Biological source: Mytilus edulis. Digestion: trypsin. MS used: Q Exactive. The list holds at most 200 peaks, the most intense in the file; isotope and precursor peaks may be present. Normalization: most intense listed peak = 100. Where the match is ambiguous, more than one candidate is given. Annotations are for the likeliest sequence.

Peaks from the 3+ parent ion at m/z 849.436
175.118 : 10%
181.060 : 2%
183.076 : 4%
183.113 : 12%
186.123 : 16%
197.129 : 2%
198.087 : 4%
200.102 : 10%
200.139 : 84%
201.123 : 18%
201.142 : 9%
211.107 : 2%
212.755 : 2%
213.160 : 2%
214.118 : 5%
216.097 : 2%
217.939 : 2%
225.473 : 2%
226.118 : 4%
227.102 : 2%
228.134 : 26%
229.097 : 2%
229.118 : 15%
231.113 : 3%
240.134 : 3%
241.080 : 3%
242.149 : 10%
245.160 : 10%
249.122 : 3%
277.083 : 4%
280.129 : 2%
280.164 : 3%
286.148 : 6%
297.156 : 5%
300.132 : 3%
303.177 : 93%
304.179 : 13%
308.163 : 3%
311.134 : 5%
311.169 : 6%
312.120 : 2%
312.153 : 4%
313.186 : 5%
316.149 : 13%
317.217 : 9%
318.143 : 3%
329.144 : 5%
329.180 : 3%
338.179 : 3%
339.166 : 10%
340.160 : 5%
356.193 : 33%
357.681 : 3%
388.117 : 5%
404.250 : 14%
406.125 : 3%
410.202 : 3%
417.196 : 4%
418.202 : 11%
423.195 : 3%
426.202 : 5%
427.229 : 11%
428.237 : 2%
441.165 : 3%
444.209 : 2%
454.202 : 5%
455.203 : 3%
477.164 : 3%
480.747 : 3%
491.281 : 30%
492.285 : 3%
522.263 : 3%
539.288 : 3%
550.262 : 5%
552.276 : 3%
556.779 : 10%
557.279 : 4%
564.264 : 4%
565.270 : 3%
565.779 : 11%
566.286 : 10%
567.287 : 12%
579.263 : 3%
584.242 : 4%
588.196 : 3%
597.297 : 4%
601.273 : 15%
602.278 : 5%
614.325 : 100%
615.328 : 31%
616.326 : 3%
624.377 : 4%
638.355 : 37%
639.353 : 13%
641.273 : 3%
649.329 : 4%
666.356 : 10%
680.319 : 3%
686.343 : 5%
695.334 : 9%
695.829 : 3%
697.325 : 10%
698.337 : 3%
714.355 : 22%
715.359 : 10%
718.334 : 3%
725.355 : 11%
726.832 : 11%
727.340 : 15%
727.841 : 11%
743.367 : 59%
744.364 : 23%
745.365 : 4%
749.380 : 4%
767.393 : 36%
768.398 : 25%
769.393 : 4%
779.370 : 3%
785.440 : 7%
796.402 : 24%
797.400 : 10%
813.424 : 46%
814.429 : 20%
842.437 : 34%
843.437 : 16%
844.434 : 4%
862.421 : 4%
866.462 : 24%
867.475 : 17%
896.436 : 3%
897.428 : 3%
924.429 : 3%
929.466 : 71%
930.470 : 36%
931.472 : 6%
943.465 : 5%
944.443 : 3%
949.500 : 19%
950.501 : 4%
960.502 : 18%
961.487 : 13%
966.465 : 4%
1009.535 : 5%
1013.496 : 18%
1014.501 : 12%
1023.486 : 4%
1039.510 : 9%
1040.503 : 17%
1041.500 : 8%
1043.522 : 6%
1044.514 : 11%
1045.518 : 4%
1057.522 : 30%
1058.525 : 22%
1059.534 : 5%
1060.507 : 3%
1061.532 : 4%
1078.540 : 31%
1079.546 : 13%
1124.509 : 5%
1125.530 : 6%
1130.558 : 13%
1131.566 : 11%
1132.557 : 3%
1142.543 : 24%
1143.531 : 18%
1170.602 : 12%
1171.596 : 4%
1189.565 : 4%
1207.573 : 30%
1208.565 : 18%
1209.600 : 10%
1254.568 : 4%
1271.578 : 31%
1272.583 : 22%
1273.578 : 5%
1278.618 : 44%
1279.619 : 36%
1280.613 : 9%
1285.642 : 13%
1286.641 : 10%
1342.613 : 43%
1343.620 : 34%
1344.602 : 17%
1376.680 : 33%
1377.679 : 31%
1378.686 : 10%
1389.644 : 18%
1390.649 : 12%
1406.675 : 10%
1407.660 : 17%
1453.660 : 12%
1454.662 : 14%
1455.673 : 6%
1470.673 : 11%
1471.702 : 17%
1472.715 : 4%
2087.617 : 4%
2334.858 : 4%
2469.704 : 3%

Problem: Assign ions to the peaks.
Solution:
- y1, 175.118
- y2, 303.177
- y3, 418.202
- y5, 614.325
- y6, 743.367
- y7, 842.437
- y8, 929.466
- y9, 1057.522
- y10, 1170.602
- y11, 1285.642
- b5, 601.273
- b6, 714.355
- b7, 813.424
- b8, 960.502
- b9, 1061.532
- b12, 1376.680
- y2-NH3, 286.148
- y5-NH3, 597.297
- y6-H2O, 725.355
- y9-H2O, 1039.510
- y9-NH3, 1040.503
- y19-H2O^2, 1078.540
- b5-NH3, 584.242
- b6-NH3, 697.325
- b7-NH3, 796.402
- b8-NH3, 943.465
- b9-H2O, 1043.522
- b9-NH3, 1044.514
- b10-H2O, 1130.558
- SI-H2O internal, 183.113
- PV internal, 197.129
- QS-H2O internal, 198.087
- SI internal, 201.123
- LV internal, 213.160
- QS internal, 216.097
- PQ internal, 226.118
- EP internal, 227.102
- ID internal, 229.118
- FT-H2O internal, 231.113
- IQ internal, 242.149
- FT internal, 249.122
- IQS-H2O internal, 311.169
- PVD internal, 312.153
- SID internal, 316.149
- IQS internal, 329.180
- PQN internal, 340.160
- TSID internal, 417.196
- DIQS internal, 444.209
- PQNN internal, 454.202
- PQNNL internal, 567.287
- PQNNLV internal, 666.356
- y2 M+1, 304.179
- PQNN internal M+1, 455.203
- b5 M+1, 602.278
- y5 M+1, 615.328
- y5 M+2, 616.326
- b6 M+1, 715.359
- y6 M+1, 744.364
- y6 M+2, 745.365
- b7-NH3 M+1, 797.400
- b7 M+1, 814.429
- y7 M+1, 843.437
- y7 M+2, 844.434
- y8 M+1, 930.470
- y8 M+2, 931.472
- y9-NH3 M+1, 1041.500
- b9-NH3 M+1, 1045.518
- y9 M+1, 1058.525
- y9 M+2, 1059.534
- b10-H2O M+1, 1131.566
- y10 M+1, 1171.596
- y11 M+1, 1286.641
- b12 M+1, 1377.679
- b12 M+2, 1378.686

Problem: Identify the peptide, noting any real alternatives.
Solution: FPQNNLVFTSIDIQSVEPVDQR
Confidence in the match: near certain, 99%
Close rivals: -
Apparently also in the isolation window: NIQAEEM[+15.9949]VEFSSGLK [z=2] - b2 228.134, y3 317.217, b3 356.193, y4 404.250, b4 427.229, y5 491.281, y7 767.393, y8 866.462, y9 1013.496, y10 1142.543, y11 1271.578, y12 1342.613, y13 1470.673